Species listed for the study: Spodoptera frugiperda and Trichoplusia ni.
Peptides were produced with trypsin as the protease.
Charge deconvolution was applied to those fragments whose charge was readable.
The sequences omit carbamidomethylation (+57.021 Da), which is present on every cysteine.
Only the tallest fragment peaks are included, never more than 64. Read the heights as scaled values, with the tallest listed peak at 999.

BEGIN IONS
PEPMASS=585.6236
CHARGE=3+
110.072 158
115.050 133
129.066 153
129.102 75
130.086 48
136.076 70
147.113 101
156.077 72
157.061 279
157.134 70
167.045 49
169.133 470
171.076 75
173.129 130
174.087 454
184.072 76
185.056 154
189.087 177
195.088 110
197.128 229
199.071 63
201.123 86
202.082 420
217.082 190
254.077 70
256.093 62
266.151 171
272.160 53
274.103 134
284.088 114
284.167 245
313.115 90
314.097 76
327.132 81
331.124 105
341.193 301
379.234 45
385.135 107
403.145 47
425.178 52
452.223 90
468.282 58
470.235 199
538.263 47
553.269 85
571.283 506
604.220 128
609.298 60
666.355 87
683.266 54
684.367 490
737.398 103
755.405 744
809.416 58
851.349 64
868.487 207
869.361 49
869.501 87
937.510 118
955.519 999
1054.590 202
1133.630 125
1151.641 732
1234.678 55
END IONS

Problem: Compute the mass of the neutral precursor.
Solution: Subtract 1.00728 from the m/z and multiply the result by 3: 1753.849 Da.

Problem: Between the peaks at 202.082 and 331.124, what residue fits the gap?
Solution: For a gap of 129.042, the match is glutamate (E), with residue mass 129.043.

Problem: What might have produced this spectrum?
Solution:
- NSEGDTPVSLALTEGHK [99%]

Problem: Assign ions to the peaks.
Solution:
110.07: Imm-H
129.10: y(1)-H2O
130.09: y(1)-NH3
147.11: y(1)
169.13: int(PV-CO)
173.13: int(SL-CO)
174.09: a(2)
184.07: b(2)-H2O
185.06: b(2)-NH3
189.09: int(SE-CO)
195.09: int(GH)
197.13: int(PV)
199.07: int(SE-H2O)
201.12: int(SL)
202.08: b(2)
217.08: int(SE)
256.09: int(SEG-H2O)
272.16: int(SLA)
274.10: int(SEG)
313.12: b(3)-H2O
314.10: b(3)-NH3
331.12: b(3)
341.19: y(3)
403.15: int(EGDT)
425.18: int(TEGH)
452.22: y(4)-H2O
468.28: int(PVSLA)
470.24: y(4)
553.27: y(5)-H2O
571.28: y(5)
604.22: b(6)
666.36: y(6)-H2O
683.27: b(7)-H2O
684.37: y(6)
737.40: y(7)-H2O
755.41: y(7)
868.49: y(8)
869.36: b(9)-H2O
937.51: y(9)-H2O
955.52: y(9)
1054.59: y(10)
1133.63: y(11)-H2O
1151.64: y(11)
1234.68: y(12)-H2O

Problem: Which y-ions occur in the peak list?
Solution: y1, y3, y4, y5, y6, y7, y8, y9, y10 and y11.

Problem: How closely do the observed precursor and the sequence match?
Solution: With a calculated m/z of 585.6234, the error comes to +0.4 ppm.

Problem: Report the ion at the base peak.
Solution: The ion observed at m/z 955.519 is y(9). It represents the last 9 residues (SLALTEGHK), charge 1+.

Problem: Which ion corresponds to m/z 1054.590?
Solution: Identity of m/z 1054.590: y(10) - the last 10 residues (VSLALTEGHK), charge 1+.